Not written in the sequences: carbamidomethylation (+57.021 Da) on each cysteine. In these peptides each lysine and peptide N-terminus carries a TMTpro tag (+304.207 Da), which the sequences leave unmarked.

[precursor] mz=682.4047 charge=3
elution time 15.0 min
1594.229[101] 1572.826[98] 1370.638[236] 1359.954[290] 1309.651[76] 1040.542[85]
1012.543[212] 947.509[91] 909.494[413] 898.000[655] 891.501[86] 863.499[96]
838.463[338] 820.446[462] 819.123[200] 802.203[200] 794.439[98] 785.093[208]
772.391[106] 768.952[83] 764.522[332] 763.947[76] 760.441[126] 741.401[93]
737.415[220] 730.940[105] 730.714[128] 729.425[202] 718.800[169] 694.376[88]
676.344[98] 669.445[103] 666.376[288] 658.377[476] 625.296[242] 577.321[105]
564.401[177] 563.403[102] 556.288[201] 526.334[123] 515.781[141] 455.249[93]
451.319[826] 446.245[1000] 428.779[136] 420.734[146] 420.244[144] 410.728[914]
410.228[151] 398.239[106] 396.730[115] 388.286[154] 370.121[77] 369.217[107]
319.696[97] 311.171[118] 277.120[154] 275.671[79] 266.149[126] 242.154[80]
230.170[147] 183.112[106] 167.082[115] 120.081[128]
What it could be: {"PTYATAMLQSLLK": "very strong, 99%"}
PTMs: only the fixed ones
Formula: C81[13C]14H159N17[15N]4O25S
Calculated mass: 2044.1888 Da
Error: +1.7 ppm
Intensity explained: 27%
From protein: Unconventional myosin-VI (MYO6, Q9UM54)
Position in protein: 1282-1294
Species: Homo sapiens
Order not shown by the fragments: P1-Y3, L8-Q9, S10-L11
Fragment annotation:
451.32 y1
564.40 y2
666.38 b3
737.42 b4
764.52 y4
820.45 b5-H2O
838.46 b5
891.50 b6-H2O
909.49 b6
1012.54 a7
1040.54 b7

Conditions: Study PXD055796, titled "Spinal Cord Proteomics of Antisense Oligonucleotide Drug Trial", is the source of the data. Organism of origin: Homo sapiens. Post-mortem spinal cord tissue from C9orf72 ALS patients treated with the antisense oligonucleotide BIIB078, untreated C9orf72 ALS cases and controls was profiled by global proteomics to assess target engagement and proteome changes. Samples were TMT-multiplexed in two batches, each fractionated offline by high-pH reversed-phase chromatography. The peptides come from proteins digested with trypsin. Data were collected with HCD fragmentation on Orbitrap Astral.